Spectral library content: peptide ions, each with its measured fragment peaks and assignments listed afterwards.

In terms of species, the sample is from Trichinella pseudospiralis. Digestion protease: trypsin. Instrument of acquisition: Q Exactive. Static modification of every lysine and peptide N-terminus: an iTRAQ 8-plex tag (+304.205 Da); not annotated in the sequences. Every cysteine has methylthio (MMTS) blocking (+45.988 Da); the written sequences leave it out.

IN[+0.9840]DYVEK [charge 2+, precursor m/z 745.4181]
100.084,28
101.071,42
102.055,51 Imm-E
103.088,105
110.071,245
111.063,38
127.086,35
128.061,28
129.102,42
131.089,98
133.090,178
136.075,360 Imm-Y
139.086,100
141.093,601
141.102,82
143.081,30
143.101,452
145.100,591
145.109,72
147.109,589
155.081,39
157.097,49
158.080,122
158.092,37
159.074,36
159.103,364
160.087,243
161.110,151
162.094,301
163.097,443
163.110,309
165.101,32
165.117,32
166.101,324
169.133,38
171.075,102
174.130,27
175.118,220
176.113,53
185.083,39
186.103,32
187.126,44
188.109,29
188.149,36
190.151,52
201.178,877
203.183,999
205.190,147
219.190,531
221.194,531
223.200,35
235.145,37
250.151,99
255.086,43
258.143,41
259.091,199
268.127,31
303.175,35
304.222,48
305.206,489
317.170,46
323.218,111
335.180,42
338.181,35
342.154,51
344.162,106
362.227,53
388.282,37
390.295,173 a1
394.121,37 int N[+0.9840]DY
404.276,54
418.289,774 b1
433.269,31
434.249,149
436.298,91
451.313,577 y1
475.313,37
489.242,33
533.316,665 b2
534.313,85
548.364,44
562.341,48 y2-H2O
580.354,207 y2
648.343,320 b3
675.353,133
679.420,99 y3
788.429,33
811.408,181 b4
842.483,144 y4
882.480,39 a5
910.469,51 b5
911.485,50
926.441,34
957.511,253 y5
1039.528,83 b6
1072.538,253 y6
1185.616,346
1271.640,40
1347.709,98
1370.675,142
Assignment confidence: 0.99

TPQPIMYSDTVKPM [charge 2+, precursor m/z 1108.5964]
103.088,30
136.076,31 Imm-Y
138.055,31
141.093,386
143.102,168
145.100,418
147.109,412
159.104,60
163.111,151
183.149,115
198.123,49
201.178,297
203.183,402
211.143,111
219.191,186
221.193,196
226.119,261
247.110,229 y2
305.206,342
342.184,122 int PIM
362.227,476
362.266,65
388.243,861
388.285,50
405.672,32
406.254,999 b1
436.254,132 int PQPI
461.296,45
485.294,59 b2-H2O
505.244,38 int PIMY
530.355,170
613.354,47 b3-H2O
631.364,395 b3
633.418,58 int TVK
679.404,239 y3
835.472,56
841.501,57 b5
879.518,114 y5
889.398,37
954.510,36
972.553,45 b6
985.534,46 b12++
1081.566,42 y7
1112.570,38
1129.575,57
1244.636,38 y8
1339.715,156
1564.807,171
1585.799,59 y11
1810.923,115 y13
Assignment confidence: 0.99

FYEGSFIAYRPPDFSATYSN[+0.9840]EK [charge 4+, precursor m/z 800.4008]
102.055,81 Imm-E
103.054,33
130.049,20
131.090,25
136.075,999 Imm-Y
141.093,145
141.102,52
143.101,99
145.100,123
145.110,30
147.109,181
159.103,42
161.110,21
163.111,68
165.117,23
175.118,82
178.085,22
201.182,317
203.066,32 int SN[+0.9840]
203.183,226
217.081,21
219.113,22
219.192,265
221.194,131
223.108,22
233.131,26
237.123,163 int TY-CO
265.117,28 int TY
304.222,22
305.208,156
323.220,24
348.194,24 y3++
391.711,22 y4++
418.292,24
424.280,70 a1
435.718,33
436.247,158
451.313,431 y1
452.271,291
478.228,25
507.284,33
562.345,41 y2-H2O
580.353,238 y2
587.352,34 a2
609.125,24
615.342,125 b2
695.382,210 y3
698.308,35
700.341,41
701.409,36
735.397,88
744.387,103 b3
769.899,101 b10++
782.413,323 y4
865.477,79
870.429,141 b5-H2O
888.437,156 b5
916.424,31
924.464,179 b13++
945.478,84 y5
980.510,34
998.008,32 b14++
998.498,84
1007.493,32
1017.492,95 b6-H2O
1027.506,41
1032.517,39 b15-H2O++
1035.503,226 b6
1041.515,72 b15++
1042.016,128 b15++ M+1
1047.538,29
1063.030,99
1077.032,29 b16++
1088.521,75
1093.590,29
1105.550,40
1118.556,136 b17-H2O++
1119.043,161 b17-NH3++
1127.555,28 b17++
1164.626,107
1201.587,30
1295.661,181
1296.677,192
1379.667,32
1381.694,30
1454.761,35
1785.836,28
1820.861,28
Assignment confidence: 0.99